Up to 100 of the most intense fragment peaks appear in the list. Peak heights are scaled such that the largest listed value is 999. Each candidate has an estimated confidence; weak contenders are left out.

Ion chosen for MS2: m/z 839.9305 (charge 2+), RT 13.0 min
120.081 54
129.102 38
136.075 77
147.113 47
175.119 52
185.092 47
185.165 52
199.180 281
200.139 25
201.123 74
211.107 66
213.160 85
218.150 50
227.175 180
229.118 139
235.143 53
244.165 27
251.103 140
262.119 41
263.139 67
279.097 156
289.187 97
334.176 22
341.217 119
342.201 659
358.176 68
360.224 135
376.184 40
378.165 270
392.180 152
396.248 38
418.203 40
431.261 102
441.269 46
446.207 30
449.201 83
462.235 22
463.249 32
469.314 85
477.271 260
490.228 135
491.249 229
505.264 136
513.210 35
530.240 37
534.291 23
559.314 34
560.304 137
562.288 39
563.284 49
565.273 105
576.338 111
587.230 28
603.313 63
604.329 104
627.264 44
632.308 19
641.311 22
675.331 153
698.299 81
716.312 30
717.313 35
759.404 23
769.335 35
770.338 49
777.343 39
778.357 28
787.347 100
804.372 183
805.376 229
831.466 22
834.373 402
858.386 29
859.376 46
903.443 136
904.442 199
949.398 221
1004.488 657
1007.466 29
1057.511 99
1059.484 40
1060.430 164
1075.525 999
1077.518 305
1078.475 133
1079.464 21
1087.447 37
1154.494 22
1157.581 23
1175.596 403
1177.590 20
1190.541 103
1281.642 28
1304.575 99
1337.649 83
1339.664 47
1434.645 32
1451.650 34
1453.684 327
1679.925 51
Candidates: {"LLDYVATVEDEAAAAK": "confident, 99%"}
PTMs: none | Explained intensity: 56% | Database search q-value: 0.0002 | Observed mass: 1677.846 Da
Peak assignments:
y1: 147.113
y2: 218.150
y3: 289.187
y4: 360.224
y5: 431.261
y6: 560.304
y7: 675.331
y8: 804.372
y9: 903.443
y10: 1004.488
y11: 1075.525
y13: 1337.649
b2: 227.175
b3: 342.201
b4: 505.264
b5: 604.329
y1-18: 129.102
y2-18: 200.139
y2-17: 201.123
y8-17: 787.347
y11-18: 1057.511
a2: 199.180
a4: 477.271
a5: 576.338
LD internal: 229.118
YV-28 internal: 235.143
DY-28 internal: 251.103
YV internal: 263.139
DY internal: 279.097
YVA internal: 334.176
DYV internal: 378.165
LDY internal: 392.180
DYVA internal: 449.201
LDYV internal: 491.249
immonium Y: 136.075

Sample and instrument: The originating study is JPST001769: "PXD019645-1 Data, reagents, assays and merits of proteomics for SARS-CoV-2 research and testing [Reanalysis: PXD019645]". The digesting enzyme was trypsin. Mass spectrometer used: Orbitrap Fusion Lumos.